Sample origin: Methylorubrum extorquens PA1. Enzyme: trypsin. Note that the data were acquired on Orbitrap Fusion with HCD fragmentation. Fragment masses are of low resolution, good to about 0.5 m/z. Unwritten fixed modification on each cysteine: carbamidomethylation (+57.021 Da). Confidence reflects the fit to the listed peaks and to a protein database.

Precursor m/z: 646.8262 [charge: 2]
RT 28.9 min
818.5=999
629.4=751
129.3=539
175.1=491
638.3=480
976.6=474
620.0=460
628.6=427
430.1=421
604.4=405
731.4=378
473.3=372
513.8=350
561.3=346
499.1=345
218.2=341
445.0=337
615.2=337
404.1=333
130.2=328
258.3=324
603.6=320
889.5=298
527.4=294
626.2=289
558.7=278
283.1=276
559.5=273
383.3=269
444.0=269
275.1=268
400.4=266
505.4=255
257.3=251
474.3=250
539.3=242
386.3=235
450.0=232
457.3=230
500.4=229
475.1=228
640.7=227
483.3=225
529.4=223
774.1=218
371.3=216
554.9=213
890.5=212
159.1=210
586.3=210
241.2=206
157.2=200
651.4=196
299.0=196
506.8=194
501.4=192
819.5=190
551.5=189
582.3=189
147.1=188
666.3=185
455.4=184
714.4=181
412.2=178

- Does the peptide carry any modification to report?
  No modifications to list.

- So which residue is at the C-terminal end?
  Arginine (R).

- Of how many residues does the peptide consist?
  It contains 14 residues.

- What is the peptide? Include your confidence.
  ASGTSASGLSEAVR [99%]

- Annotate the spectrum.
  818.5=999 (y(8))
629.4=751 (?)
129.3=539 (?)
175.1=491 (y(1))
638.3=480 (?)
976.6=474 (y(10))
620.0=460 (?)
628.6=427 (?)
430.1=421 (?)
604.4=405 (?)
731.4=378 (y(7))
473.3=372 (?)
513.8=350 (?)
561.3=346 (y(5))
499.1=345 (?)
218.2=341 (?)
445.0=337 (?)
615.2=337 (?)
404.1=333 (b(5))
130.2=328 (?)
258.3=324 (?)
603.6=320 (?)
889.5=298 (y(9))
527.4=294 (?)
626.2=289 (?)
558.7=278 (?)
283.1=276 (?)
559.5=273 (?)
383.3=269 (?)
444.0=269 (?)
275.1=268 (?)
400.4=266 (?)
505.4=255 (?)
257.3=251 (?)
474.3=250 (?)
539.3=242 (y(11)++)
386.3=235 (?)
450.0=232 (?)
457.3=230 (y(4)-NH3 or b(6)-H2O)
500.4=229 (?)
475.1=228 (?)
640.7=227 (?)
483.3=225 (?)
529.4=223 (?)
774.1=218 (?)
371.3=216 (?)
554.9=213 (?)
890.5=212 (y(9) M+1)
159.1=210 (b(2))
586.3=210 (?)
241.2=206 (?)
157.2=200 (?)
651.4=196 (?)
299.0=196 (?)
506.8=194 (?)
501.4=192 (?)
819.5=190 (y(8) M+1)
551.5=189 (?)
582.3=189 (?)
147.1=188 (?)
666.3=185 (?)
455.4=184 (?)
714.4=181 (?)
412.2=178 (?)

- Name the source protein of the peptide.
  LysR family transcriptional regulator (BK022_16115, A0A1S1P3P4), residues 26 to 39 (other genes whose proteins hold it: 2).

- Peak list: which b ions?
  b2 and b5.

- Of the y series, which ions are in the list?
  y1, y5, y7, y8, y9, y10 and y11.